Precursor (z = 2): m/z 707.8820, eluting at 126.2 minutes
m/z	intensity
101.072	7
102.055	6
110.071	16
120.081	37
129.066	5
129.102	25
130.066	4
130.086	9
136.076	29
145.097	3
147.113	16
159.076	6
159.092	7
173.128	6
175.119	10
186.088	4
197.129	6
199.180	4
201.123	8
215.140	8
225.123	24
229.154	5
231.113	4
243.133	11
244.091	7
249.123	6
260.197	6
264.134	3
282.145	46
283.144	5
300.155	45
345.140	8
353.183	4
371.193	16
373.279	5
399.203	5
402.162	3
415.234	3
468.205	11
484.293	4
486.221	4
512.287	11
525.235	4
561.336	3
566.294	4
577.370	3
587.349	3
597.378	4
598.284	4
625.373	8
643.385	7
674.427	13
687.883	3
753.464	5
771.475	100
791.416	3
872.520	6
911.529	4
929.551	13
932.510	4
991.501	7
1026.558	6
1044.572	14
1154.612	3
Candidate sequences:
  [Formyl]-LTGADGTPPGFLLK - 0.85
  another sequence or form - 0.15
Modified residues: formylation on the N-terminus; Monoisotopic mass: 1413.7504 Da; Precursor error: -0.7 ppm; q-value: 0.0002; Source protein: Mitochondrial 2-oxoglutarate/malate carrier protein (Slc25a11, Q9CR62)
Ion assignments: 147.113 (y1) | 260.197 (y2) | 373.279 (y3) | 577.370 (y5) | 674.427 (y6) | 771.475 (y7) | 872.520 (y8) | 929.551 (y9) | 1044.572 (y10) | 243.133 (b2) | 300.155 (b3) | 371.193 (b4) | 486.221 (b5) | 129.102 (y1-H2O) | 130.086 (y1-NH3) | 911.529 (y9-H2O) | 1026.558 (y10-H2O) | 1154.612 (y12-H2O) | 225.123 (b2-H2O) | 282.145 (b3-H2O) | 353.183 (b4-H2O) | 468.205 (b5-H2O) | 525.235 (b6-H2O) | 215.140 (a2) | 101.072 (int. GA-CO) | 129.066 (int. GA) | 159.076 (int. TG) | 244.091 (int. GAD) | 345.140 (int. TGAD) | 399.203 (int. PPGF) | 415.234 (int. PGFL) | 512.287 (int. PPGFL) | 625.373 (int. PPGFLL) | 120.081 (imm. F)

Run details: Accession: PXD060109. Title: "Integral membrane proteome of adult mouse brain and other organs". Derived from Mus musculus. Sample conditions: genotype: wild type; material: spleen; extract: integral membrane fraction (carbonate-extracted); time: adult. Proteins were digested with trypsin.